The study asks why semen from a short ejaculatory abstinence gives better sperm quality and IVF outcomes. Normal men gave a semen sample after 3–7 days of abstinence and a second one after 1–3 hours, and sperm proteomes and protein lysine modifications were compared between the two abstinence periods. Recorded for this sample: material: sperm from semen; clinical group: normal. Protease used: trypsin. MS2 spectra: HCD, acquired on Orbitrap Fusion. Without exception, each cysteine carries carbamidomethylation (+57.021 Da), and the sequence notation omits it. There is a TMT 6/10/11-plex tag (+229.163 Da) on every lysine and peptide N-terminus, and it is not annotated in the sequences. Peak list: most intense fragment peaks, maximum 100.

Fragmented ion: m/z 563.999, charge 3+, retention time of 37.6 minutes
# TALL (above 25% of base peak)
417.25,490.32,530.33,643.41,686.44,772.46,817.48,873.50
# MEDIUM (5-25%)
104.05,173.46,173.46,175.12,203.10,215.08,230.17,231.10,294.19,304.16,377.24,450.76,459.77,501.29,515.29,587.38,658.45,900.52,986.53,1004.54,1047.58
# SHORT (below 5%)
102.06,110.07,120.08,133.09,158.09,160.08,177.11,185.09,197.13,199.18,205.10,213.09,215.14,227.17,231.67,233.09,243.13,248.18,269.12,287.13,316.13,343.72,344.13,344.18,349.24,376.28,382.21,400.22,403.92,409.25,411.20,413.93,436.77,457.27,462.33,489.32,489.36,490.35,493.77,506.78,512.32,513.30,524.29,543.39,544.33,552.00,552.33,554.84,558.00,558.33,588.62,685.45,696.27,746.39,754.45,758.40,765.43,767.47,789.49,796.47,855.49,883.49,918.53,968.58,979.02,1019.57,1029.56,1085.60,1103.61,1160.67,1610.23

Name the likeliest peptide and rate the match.
FLPVMTEILLER
Confidence: near certain, 99%

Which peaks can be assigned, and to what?
- immonium E, 102.06
- immonium M, 104.05
- immonium F, 120.08
- y1-NH3, 158.09
- y1, 175.12
- internal-PV, 197.13
- internal-IL-CO, 199.18
- internal-TE-CO, 203.10
- internal-MT-CO, 205.10
- internal-TE-H2O, 213.09
- internal-MT-H2O, 215.08
- internal-EI-CO, 215.14
- internal-IL, 227.17
- cleaved tag, 230.17
- internal-TE, 231.10
- internal-MT, 233.09
- internal-EI, 243.13
- y2-NH3, 287.13
- y2, 304.16
- internal-TEI, 344.18
- a1, 349.24
- b1, 377.24
- y3-NH3, 400.22
- y3, 417.25
- internal-TEIL, 457.27
- a2, 462.33
- b2, 490.32
- y8-H2O++, 493.77
- y4-H2O, 512.32
- y4-NH3, 513.30
- y4, 530.33
- precursor-H2O+++, 558.00
- precursor-H2O+++ isotope, 558.33
- b3, 587.38
- y5, 643.41
- a4, 658.45
- b4, 686.44
- y6-H2O, 754.45
- y6, 772.46
- a5, 789.49
- b5, 817.48
- y7-H2O, 855.49
- y7, 873.50
- b6-H2O, 900.52
- b6, 918.53
- y8-H2O, 986.53
- y8, 1004.54
- a7, 1019.57
- b7-H2O, 1029.56
- b7, 1047.58
- y9-H2O, 1085.60
- y9, 1103.61
- b8, 1160.67

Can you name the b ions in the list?
b1, b2, b3, b4, b5, b6, b7 and b8.

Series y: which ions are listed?
y1, y2, y3, y4, y5, y6, y7, y8 and y9.

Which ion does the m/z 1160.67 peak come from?
The ion b8 gives the peak at m/z 1160.67; it corresponds to the first 8 residues (FLPVMTEI), charge 1+.